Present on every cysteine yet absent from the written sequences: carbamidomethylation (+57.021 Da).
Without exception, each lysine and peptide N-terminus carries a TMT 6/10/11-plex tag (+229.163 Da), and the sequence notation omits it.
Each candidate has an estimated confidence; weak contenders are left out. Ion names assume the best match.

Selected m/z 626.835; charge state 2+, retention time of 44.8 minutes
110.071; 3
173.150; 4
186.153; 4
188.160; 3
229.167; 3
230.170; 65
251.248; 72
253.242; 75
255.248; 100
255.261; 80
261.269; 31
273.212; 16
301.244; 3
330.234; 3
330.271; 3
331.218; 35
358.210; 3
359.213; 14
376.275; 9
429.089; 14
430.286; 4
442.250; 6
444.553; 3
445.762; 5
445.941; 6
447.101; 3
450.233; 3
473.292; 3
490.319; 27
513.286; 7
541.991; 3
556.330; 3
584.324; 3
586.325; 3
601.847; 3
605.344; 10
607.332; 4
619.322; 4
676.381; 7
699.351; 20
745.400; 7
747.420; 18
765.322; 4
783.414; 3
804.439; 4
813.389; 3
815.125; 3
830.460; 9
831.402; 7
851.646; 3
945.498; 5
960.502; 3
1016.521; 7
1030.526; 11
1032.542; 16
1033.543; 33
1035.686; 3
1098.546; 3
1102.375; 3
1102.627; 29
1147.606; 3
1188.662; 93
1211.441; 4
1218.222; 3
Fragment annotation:
- y1, 376.28
- y2, 490.32
- y3, 605.34
- y4, 676.38
- y5, 747.42
- b1, 359.21
- y2-NH3, 473.29
- y6-CH4SO, 830.46
- b2-CH4SO, 442.25
- b3-CH4SO, 513.29
- b4-CH4SO, 584.32
- b5-CH4SO, 699.35
- b6-CH4SO, 813.39
- a1, 331.22
- whole tag, 230.17
Likeliest peptide: EM(ox)AADNK (confidence 90%)
Modifications: oxidation on M2
Elemental formula: C46[13C]8H91N11[15N]2O18S
Calculated monoisotopic mass: 1251.6535 Da
Cleavages seen: 6 of 6

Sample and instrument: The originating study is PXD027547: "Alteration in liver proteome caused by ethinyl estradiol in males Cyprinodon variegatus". The sample material stems from Cyprinodon variegatus. Sample details: run type: fraction series; material: liver; sex: male; TMT mix: 5 ethinyl estradiol 100 ng/L pools and 5 solvent control (DMSO) pools; time: 7 days exposure. Proteolysis: trypsin. Instrument used: LTQ Orbitrap Elite.